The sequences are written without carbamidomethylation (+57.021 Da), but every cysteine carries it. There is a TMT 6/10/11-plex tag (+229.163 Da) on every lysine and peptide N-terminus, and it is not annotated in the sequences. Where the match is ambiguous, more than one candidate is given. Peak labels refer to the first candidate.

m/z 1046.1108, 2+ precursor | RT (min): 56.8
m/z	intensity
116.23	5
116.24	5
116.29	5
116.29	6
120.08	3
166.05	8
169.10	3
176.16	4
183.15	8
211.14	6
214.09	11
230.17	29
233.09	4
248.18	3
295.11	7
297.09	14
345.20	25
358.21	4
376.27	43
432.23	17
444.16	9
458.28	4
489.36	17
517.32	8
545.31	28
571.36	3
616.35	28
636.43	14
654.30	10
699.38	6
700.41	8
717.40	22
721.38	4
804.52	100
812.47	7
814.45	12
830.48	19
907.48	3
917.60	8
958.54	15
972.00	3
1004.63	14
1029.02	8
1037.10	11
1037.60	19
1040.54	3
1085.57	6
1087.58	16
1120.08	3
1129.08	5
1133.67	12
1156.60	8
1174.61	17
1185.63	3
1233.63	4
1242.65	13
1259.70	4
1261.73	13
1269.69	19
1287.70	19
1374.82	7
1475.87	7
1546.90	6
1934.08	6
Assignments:
376.27,y1 +K
489.36,y2 +L
636.43,y3 +F
804.52,y5 +PA
917.60,y6 +I
1004.63,y7 +S
1133.67,y8 +E
1261.73,y9 +Q
1374.82,y10 +L
1475.87,y11 +T
1546.90,y12 +A
345.20,b1 +D
432.23,b2 +S
545.31,b3 +I
616.35,b4 +A
717.40,b5 +T
830.48,b6 +L
958.54,b7 +Q
1087.58,b8 +E
1174.61,b9 +S
1287.70,b10 +I
699.38,b5-18
812.47,b6-18
1156.60,b9-18
1269.69,b10-18
517.32,a3
1259.70,a10
1037.10,precursor-18^2
1037.60,precursor-17^2
169.10,int(PA)
183.15,int(IP-28)
211.14,int(IP)
120.08,immonium F
230.17,cleaved tag
ID: DSIATLQESIPAFLK - high, 99%
Modified residues: only the fixed ones; Monoisotopic mass: 2090.2029 Da; Matched intensity: 76%; Bonds covered: 13 of 14; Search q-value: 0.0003; Residues the ladder does not order: P11-A12

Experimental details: The biological material was derived from Oceanidesulfovibrio marinus. Sample details: run type: fraction series; strain: CS1; material: cells. Peptides were generated by digestion with trypsin. The instrument was Q Exactive Plus, and the fragmentation method was HCD.